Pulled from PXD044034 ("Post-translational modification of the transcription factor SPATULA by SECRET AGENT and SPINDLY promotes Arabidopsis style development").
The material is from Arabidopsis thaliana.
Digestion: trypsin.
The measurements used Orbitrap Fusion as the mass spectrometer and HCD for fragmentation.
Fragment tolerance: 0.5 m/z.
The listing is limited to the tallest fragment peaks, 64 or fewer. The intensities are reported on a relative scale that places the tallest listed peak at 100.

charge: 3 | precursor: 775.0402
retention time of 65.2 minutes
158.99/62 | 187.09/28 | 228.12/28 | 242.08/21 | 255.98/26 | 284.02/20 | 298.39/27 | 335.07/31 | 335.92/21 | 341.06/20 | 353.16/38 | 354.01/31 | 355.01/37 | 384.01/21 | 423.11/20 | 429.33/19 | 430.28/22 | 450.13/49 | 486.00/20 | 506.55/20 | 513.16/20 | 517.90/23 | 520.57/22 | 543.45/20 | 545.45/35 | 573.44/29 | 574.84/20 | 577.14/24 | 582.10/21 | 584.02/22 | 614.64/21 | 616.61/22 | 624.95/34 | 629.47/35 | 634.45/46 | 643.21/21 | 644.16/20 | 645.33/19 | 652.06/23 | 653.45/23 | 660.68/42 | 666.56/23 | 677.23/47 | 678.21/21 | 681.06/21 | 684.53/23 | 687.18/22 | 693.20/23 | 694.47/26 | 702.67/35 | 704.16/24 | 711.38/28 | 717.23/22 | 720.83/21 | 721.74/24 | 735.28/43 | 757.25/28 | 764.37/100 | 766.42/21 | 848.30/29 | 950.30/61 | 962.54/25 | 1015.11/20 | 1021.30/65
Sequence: KGETAM(+15.99)TINGPWAWSNIDTSK
Chance of being right: 99%
Mods: oxidation on M6
Chemical formula: C101H155N27O34S
Calculated mass: 2322.0950 Da
Backbone bonds with an ion: 8 of 20
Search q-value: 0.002
Source protein: Maltose/maltodextrin-binding periplasmic protein (malE, P0AEX9)
Measured neutral mass: 2322.099 Da
Termini: one end was not made by the enzyme
Order taken from the database: K1-T7, N9-W12, N16-I17, T19-K21
Interpreted peaks:
immonium W	158.99
y3+	335.07
y4+	450.13
y6+	677.23
y6+ isotope	678.21
b13++	687.18
b7-H2O+	717.23
b7+	735.28
y7+	764.37
b8+	848.30
y8+	950.30
y9+	1021.30